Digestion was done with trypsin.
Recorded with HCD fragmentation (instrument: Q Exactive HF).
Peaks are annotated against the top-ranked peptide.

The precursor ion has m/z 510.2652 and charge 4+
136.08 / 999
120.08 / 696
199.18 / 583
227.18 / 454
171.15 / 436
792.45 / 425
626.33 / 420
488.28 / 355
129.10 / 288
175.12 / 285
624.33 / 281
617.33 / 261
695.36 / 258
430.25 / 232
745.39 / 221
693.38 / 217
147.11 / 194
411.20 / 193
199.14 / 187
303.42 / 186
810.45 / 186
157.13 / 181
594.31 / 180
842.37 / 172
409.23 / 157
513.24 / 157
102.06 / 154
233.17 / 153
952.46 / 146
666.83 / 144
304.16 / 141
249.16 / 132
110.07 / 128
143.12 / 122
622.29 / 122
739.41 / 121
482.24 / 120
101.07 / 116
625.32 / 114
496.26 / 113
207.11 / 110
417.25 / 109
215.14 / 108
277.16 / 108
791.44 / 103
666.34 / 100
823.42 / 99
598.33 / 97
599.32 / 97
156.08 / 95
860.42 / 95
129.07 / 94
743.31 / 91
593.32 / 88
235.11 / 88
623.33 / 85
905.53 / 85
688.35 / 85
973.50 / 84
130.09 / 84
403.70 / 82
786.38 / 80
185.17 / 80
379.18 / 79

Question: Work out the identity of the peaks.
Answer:
175.12 y1
409.23 y3
496.26 y4
624.33 y6
695.36 y7
823.42 y8
952.46 y9
513.24 b5
626.33 b6
739.41 b7
810.45 b8
973.50 b9
403.70 y8-NH3++
792.45 b8-H2O
599.32 b11-H2O++
598.33 a6
101.07 Imm-Q
102.06 Imm-E
110.07 Imm-H
136.08 Imm-Y

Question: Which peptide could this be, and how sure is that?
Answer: GRPDSLLAYLEQAGASPHR
How sure: 99%